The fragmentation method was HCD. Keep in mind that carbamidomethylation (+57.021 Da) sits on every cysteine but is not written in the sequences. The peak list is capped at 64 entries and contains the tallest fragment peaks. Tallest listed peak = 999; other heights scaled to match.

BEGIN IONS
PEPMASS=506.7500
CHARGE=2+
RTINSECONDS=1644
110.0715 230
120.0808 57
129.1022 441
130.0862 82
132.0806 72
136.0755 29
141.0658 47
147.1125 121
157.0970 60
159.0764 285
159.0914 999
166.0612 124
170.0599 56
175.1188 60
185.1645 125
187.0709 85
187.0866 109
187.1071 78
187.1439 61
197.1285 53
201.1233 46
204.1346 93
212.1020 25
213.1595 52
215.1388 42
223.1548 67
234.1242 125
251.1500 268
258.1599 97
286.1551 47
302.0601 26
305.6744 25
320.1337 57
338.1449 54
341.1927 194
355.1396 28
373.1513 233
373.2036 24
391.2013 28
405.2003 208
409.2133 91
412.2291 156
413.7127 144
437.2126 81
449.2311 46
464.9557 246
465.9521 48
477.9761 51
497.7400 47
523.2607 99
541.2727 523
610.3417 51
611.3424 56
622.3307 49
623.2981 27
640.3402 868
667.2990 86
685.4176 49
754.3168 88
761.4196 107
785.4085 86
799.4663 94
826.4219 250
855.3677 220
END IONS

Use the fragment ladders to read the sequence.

Neutral precursor mass: 1011.485 Da, from m/z 506.7500 at charge 2+.

The y series is read from the C-terminus and starts from water plus a proton (19.018):
y1 147.1125: +128.0947 = K
y2 204.1346: +57.0221 = G
y3 341.1927: +137.0581 = H
y4 412.2291: +71.0364 = A
y5 541.2727: +129.0436 = E
y6 640.3402: +99.0675 = V
y7 826.4219: +186.0817 = W
End of the y ladder to MH+: 186.07 = a gap (could be W, or A + D, or E + G, in either order)

b ladder (N-terminus first), start = proton (1.007):
b? 187.0709: +186.0636 = a gap (could be W, or A + D, or E + G, in either order)
b? 373.1513: +186.0804 = W

Putting the steps together: <gap 186.0636>WVEAHGK. This is not a full sequence.

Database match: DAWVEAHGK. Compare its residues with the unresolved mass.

DA weighs 186.064, for the gap of 186.0636.
Calculated mass 1011.477 Da; observed 1011.485 Da.

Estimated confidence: 90%
Assignments: 110.0715 [immonium H], 129.1022 [y1-H2O], 130.0862 [y1-NH3], 147.1125 [y1], 159.0764 [a2], 159.0914 [immonium W], 187.0709 [b2], 187.1071 [y2-NH3], 204.1346 [y2], 258.1599 [internal WV-CO], 286.1551 [internal WV], 320.1337 [internal EAH-H2O], 338.1449 [internal EAH], 341.1927 [y3], 355.1396 [b3-H2O], 373.1513 [b3], 405.2003 [y7-NH3 2+], 412.2291 [y4], 413.7127 [y7 2+], 437.2126 [internal VEAH], 449.2311 [y8 2+], 497.7400 [parent-H2O 2+], 523.2607 [y5-H2O], 541.2727 [y5], 622.3307 [y6-H2O], 640.3402 [y6], 826.4219 [y7]